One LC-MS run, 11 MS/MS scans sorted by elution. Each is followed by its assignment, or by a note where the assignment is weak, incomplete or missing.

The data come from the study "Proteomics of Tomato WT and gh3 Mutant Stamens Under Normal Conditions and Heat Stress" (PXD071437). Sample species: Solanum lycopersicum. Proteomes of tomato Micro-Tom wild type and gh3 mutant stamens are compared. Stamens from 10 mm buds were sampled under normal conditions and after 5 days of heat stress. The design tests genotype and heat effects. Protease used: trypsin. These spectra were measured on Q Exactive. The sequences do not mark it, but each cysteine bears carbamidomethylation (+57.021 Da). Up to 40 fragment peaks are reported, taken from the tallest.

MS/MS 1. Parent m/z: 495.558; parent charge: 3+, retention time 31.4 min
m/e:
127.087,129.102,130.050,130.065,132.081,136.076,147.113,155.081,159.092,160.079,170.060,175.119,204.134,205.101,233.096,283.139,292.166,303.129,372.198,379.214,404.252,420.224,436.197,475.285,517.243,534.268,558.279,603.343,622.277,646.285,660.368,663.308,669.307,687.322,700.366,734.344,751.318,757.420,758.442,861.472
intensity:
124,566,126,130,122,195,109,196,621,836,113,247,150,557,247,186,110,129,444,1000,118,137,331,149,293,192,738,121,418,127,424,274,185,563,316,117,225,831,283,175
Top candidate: KYQNEAEWNM[Oxidation]R (0.99)
Calculated monoisotopic mass: 1483.6514 Da
Residues whose order the peaks leave open: K1-Y2, N9-M10
Ion assignments:
558.279	y4-CH4SO+
159.092	W immonium
687.322	y5-CH4SO+
372.198	y3-CH4SO+
622.277	y4+
436.197	y3+
517.243	b4-NH3+
663.308	b5+
175.119	y1+
751.318	y5+
136.076	Y immonium
534.268	b4+
420.224	b3+
303.129	y4-NH3++
646.285	b5-NH3+
734.344	b6+
292.166	b2+

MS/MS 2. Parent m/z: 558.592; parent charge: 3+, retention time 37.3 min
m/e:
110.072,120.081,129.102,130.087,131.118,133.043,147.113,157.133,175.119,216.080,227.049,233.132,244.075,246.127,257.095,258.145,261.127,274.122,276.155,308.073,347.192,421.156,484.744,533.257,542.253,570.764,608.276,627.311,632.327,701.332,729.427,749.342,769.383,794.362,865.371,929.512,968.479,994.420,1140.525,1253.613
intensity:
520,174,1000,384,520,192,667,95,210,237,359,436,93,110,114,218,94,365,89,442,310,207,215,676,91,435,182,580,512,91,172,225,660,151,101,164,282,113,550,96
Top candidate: ICM[Oxidation]LGDAQHVGEAEK (0.99)
Calculated monoisotopic mass: 1672.7549 Da
Residues whose order the peaks leave open: I1-C2, A7-Q8, G11-E12
Ion assignments:
129.102	y1-H2O+
533.257	y5+
147.113	y1+
769.383	y7+
627.311	y12++
1140.525	y11+
110.072	H immonium
632.327	y6+
308.073	CM[Oxidation] internal
233.132	M[Oxidation]L-CO internal
570.764	y11++
130.087	y1-NH3+
274.122	b2+
347.192	y3+
968.479	y9+
258.145	y2-H2O+
484.744	y9++
421.156	b3+
133.043	C(cam) immonium
246.127	a2+
1253.613	y12+
261.127	M[Oxidation]L internal
542.253	y10++
276.155	y2+

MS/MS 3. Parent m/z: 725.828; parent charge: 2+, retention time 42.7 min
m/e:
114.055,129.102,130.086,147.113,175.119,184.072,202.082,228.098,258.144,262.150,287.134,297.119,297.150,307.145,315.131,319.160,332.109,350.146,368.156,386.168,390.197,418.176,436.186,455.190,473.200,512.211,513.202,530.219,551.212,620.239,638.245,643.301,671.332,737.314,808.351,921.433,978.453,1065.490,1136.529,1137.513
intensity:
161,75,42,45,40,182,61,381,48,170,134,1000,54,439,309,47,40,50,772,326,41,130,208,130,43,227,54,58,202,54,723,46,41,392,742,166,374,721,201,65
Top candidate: [Acetyl]-ANSASGIAVSDECK (0.99)
Calculated monoisotopic mass: 1449.6406 Da
Residues whose order the peaks leave open: none
Ion assignments:
297.119	b3-H2O+
368.156	b4-H2O+
808.351	y7+
638.245	y5+
1065.490	y10+
307.145	y2+
737.314	y6+
228.098	b2+
978.453	y9+
386.168	b4+
315.131	b3+
512.211	b6-H2O+
436.186	y3+
551.212	y4+
1136.529	y11+
184.072	NS-H2O internal
921.433	y8+
114.055	b1+
287.134	a3+
418.176	y3-H2O+
455.190	b5-H2O+
129.102	y1-H2O+
202.082	NS internal
530.219	b6+
620.239	y5-H2O+
258.144	SGI internal
643.301	b7+
147.113	y1+
473.200	b5+
130.086	y1-NH3+
332.109	SDE internal

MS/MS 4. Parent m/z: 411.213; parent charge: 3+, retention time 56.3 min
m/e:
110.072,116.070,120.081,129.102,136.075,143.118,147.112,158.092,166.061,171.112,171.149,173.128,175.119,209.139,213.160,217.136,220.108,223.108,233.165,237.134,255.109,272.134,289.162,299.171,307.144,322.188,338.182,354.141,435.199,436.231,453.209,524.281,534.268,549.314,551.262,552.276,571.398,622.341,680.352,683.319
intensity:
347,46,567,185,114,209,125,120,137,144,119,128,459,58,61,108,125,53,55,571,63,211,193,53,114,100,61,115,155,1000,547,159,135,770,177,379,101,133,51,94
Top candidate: VHTDVMLFNR (0.99)
Calculated monoisotopic mass: 1230.6179 Da
Residues whose order the peaks leave open: V1-H2
Ion assignments:
436.231	y3+
549.314	y4+
237.134	b2+
120.081	F immonium
453.209	b4+
175.119	y1+
552.276	b5+
110.072	H immonium
272.134	y2-NH3+
289.162	y2+
524.281	a5+
435.199	b4-H2O+
534.268	b5-H2O+
158.092	y1-NH3+
354.141	HTD internal
683.319	b6+
338.182	b3+
209.139	a2+
680.352	y5+

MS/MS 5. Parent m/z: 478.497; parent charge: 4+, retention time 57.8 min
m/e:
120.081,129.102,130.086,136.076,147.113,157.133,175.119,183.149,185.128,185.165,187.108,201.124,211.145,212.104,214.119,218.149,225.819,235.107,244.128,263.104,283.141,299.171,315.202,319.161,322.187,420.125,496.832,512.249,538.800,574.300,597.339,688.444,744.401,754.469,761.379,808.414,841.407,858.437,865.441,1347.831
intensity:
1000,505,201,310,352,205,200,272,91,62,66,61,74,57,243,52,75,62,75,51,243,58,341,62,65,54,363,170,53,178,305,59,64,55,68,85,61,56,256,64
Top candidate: KYPGGAFDPLGYSKDPAK (0.90)
Calculated monoisotopic mass: 1909.9574 Da
Residues whose order the peaks leave open: K1-A6, F7-L10, Y12-D15
Ion assignments:
120.081	F immonium
129.102	y1-H2O+
147.113	y1+
315.202	y3+
136.076	Y immonium
183.149	PL-CO internal
865.441	y8+
283.141	PGGA internal
130.086	y1-NH3+
574.300	b6+
808.414	y7+
244.128	KD internal
211.145	PL internal
235.107	FD-CO internal
201.124	y2-NH3+
212.104	PGG internal
218.149	y2+
263.104	FD internal

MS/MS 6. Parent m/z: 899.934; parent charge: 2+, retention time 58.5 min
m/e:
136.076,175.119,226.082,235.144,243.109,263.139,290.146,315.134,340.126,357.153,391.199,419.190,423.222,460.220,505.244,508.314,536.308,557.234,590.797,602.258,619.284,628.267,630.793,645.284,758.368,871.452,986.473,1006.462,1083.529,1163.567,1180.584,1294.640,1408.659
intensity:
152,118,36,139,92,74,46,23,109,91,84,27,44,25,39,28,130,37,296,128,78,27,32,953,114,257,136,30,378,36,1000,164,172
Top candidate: YVQNNPPDLIPEEDR (0.99)
Calculated monoisotopic mass: 1797.8533 Da
Residues whose order the peaks leave open: Y1-V2, P11-E12
Ion assignments:
1180.584	y10+
645.284	y5+
1083.529	y9+
590.797	y10++
871.452	y7+
1408.659	y12+
136.076	Y immonium
235.144	a2+
986.473	y8+
536.308	PPDLI internal
602.258	b5-NH3+
175.119	y1+
758.368	y6+
243.109	QN internal
357.153	QNN internal
391.199	b3+
619.284	b5+
263.139	b2+
290.146	y2+
423.222	PPDL internal
505.244	b4+
1163.567	y10-NH3+
419.190	y3+

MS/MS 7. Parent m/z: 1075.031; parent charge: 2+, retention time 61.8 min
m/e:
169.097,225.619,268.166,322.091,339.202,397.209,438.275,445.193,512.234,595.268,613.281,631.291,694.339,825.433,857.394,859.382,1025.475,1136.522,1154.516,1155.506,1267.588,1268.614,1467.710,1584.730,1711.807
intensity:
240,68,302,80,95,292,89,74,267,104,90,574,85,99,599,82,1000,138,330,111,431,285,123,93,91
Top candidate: AVPAVEDTVIEPAPEPEEEK (0.90)
Calculated monoisotopic mass: 2148.0474 Da
Residues whose order the peaks leave open: A1-P3, E6-D7, T8-V9, P12-A13, P14-E15, P16-K20
Ion assignments:
1025.475	y9+
857.394	y7+
631.291	y5+
1267.588	y11+
1154.516	y10+
268.166	b3+
397.209	PAVE internal
512.234	PAVED internal
169.097	PA internal
1136.522	y10-H2O+
1467.710	y13+
339.202	b4+
1711.807	y15+
613.281	y5-H2O+
438.275	b5+
445.193	VEDT internal

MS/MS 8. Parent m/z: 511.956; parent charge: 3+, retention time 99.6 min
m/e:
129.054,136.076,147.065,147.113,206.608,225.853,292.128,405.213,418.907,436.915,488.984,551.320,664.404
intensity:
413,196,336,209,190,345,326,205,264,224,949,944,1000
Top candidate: AALEGLDSIIGYAIK (0.60)
Ion assignments:
664.404	y6+
551.320	y5+
292.128	GYA internal
147.113	y1+
405.213	IGYA internal
136.076	Y immonium

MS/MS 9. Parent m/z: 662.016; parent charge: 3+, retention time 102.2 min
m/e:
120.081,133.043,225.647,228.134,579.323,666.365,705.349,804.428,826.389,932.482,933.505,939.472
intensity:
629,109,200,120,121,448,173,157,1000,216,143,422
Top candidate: TKDNVFVQLLCSIQYR (0.90)
Calculated monoisotopic mass: 1983.0248 Da
Residues whose order the peaks leave open: T1-F6, I13-R16
Ion assignments:
826.389	y6+
120.081	F immonium
666.365	y5+
939.472	y7+
932.482	b8+
705.349	b6+
804.428	b7+
579.323	y4+
228.134	VQ internal
133.043	C(cam) immonium

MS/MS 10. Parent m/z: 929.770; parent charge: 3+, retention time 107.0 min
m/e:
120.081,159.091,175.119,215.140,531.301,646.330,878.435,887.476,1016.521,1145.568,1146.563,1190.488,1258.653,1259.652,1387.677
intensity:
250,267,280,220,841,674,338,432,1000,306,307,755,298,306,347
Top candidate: ASHAGSWYTDNPLELEEQLDGWLR (0.90)
Calculated monoisotopic mass: 2786.2936 Da
Residues whose order the peaks leave open: A1-N11, P12-L13, Q18-L19, G21-L23
Ion assignments:
1016.521	y8+
531.301	y4+
1190.488	b11+
646.330	y5+
887.476	y7+
1387.677	y11+
1146.563	y9+ M+1
1259.652	y10+ M+1
1145.568	y9+
1258.653	y10+
175.119	y1+
159.091	W immonium

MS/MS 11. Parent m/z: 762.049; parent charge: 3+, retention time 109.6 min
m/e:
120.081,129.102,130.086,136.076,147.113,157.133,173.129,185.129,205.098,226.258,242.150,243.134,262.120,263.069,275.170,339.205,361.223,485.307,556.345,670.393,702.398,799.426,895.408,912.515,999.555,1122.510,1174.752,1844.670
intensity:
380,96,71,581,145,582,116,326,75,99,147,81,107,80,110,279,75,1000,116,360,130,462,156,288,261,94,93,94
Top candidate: AIGFIDMM[Oxidation]INYSLENAPLQK (0.50); AIGFIDM[Oxidation]MINYSLENAPLQK (0.45)
Positional isomers that this scan does not fully resolve.
Ion assignments for the first candidate:
485.307	y4+
157.133	a2+
136.076	Y immonium
799.426	y7+
120.081	F immonium
670.393	y6+
185.129	b2+
912.515	y8+
339.205	PLQ internal
999.555	y9+
895.408	b8+
242.150	b3+
147.113	y1+
556.345	y5+
275.170	y2+
129.102	y1-H2O+
243.134	LE internal
205.098	GF internal
130.086	y1-NH3+